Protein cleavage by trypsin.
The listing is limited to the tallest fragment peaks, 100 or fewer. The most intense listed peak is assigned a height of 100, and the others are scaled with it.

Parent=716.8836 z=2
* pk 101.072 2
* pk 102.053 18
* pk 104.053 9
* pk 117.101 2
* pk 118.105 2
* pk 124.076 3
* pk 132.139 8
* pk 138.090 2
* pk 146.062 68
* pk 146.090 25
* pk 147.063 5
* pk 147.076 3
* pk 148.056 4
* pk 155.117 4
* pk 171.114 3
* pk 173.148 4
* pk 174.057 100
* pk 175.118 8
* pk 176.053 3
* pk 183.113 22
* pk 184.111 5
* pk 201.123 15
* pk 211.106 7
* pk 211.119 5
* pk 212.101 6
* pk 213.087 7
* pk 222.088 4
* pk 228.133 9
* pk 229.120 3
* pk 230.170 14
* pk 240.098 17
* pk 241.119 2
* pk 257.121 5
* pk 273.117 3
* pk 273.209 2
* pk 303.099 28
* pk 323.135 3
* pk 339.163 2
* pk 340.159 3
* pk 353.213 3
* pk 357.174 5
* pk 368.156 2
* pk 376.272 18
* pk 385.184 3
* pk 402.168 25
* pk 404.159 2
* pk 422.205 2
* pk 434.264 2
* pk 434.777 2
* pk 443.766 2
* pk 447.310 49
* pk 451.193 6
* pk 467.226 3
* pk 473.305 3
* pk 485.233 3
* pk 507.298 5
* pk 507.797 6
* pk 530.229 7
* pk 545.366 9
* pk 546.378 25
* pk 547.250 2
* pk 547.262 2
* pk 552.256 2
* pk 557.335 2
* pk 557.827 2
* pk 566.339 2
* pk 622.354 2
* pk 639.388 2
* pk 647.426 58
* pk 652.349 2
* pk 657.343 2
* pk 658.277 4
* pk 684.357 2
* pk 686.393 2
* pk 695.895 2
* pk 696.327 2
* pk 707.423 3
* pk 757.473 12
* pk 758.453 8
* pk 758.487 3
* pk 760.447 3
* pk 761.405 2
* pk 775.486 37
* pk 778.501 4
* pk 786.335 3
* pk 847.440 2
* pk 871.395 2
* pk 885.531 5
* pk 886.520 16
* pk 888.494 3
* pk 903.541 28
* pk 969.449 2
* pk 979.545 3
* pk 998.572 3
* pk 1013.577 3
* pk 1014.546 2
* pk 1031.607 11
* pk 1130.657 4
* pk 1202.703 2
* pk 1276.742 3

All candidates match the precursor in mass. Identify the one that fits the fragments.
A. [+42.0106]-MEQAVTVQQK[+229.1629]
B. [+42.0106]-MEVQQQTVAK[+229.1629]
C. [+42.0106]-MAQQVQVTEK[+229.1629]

B, [+42.0106]-MEVQQQTVAK[+229.1629].

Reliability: 99%
Peak annotations: b(1) 174.057, a(1) 146.062, y(4) 647.426, y(2) 447.310, y(5) 775.486, y(6) 903.541, b(2) 303.099, b(3) 402.168, y(3) 546.378, internal-TV-18 183.113, immonium E 102.053, y(1) 376.272, y(6)-17 886.520, internal-TV 201.123, whole tag 230.170, y(5)-18 757.473, y(7) 1031.607, immonium M 104.053, internal-VQ 228.133, y(5)-17 758.453, b(4) 530.229, y(7)-17^2 507.797, internal-QQ 257.121, internal-EVQ 357.174, y(6)-18 885.531, y(7)-18^2 507.298, b(5) 658.277, y(8) 1130.657, internal-EVQQ 485.233, b(6) 786.335, y(7)-18 1013.577, internal-VA 171.114, internal-EVQ-18 339.163, y(6)-17^2 443.766, y(8)-17^2 557.335